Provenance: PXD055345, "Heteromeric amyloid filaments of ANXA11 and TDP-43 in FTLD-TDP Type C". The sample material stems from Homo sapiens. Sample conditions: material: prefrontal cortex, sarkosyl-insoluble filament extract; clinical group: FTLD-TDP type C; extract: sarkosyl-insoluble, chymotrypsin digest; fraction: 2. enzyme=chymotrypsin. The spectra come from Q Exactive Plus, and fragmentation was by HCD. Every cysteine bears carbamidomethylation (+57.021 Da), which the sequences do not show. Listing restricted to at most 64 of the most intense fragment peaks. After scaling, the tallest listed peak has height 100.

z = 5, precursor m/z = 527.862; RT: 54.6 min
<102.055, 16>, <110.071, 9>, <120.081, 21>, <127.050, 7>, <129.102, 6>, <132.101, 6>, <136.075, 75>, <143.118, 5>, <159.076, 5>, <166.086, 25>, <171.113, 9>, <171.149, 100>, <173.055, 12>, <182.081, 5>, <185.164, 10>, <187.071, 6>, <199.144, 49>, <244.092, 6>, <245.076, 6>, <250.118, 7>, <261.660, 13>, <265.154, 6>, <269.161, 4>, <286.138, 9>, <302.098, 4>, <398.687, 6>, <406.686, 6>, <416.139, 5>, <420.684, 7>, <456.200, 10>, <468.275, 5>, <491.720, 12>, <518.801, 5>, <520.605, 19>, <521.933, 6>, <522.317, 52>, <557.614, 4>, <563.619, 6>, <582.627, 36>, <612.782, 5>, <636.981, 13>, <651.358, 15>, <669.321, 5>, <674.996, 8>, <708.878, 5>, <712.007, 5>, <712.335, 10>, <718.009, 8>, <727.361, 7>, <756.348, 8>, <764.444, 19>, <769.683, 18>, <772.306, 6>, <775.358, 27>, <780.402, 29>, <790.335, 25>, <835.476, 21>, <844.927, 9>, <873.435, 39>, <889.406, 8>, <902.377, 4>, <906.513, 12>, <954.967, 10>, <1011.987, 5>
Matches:
1. VVIGDENYGEGSSREHAALEPRHL (almost certain, 99%)
PTMs: none | Molecular formula: C112H175N35O39 | Theoretical neutral mass: 2634.2786 Da | Share of listed intensity explained: 74% | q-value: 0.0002 | From protein: Aconitate hydratase, mitochondrial (ACO2, Q99798) | Protein positions: 658-681 | Order not shown by the fragments: G11-H16, P21-R22
Ions assigned: a_2 171.149; imm Y 136.075; y_4 522.317; b_2 199.144; y_16++ 873.435; y_16+++ 582.627; y_14++ 780.402; y_21+++ 775.358; y_7 835.476; y_6 764.444; y_14+++ 520.605; imm E 102.055; y_5 651.358; y_17+++ 636.981; y_4++ 261.660; y_8 906.513; int GD 173.055; y_17++ 954.967; int IGD 286.138; imm H 110.071; y_15++ 844.927; int IG 171.113; y_18+++ 674.996; y_19+++ 718.009; y_20+++ 756.348; b_7 727.361; y_15+++ 563.619; int EN 244.092; y_1 132.101; int GE 187.071; int DE 245.076; int GDEN 416.139; int GE-CO 159.076; int IG-CO 143.118; y_18++ 1011.987; y_2 269.161; int GDE 302.098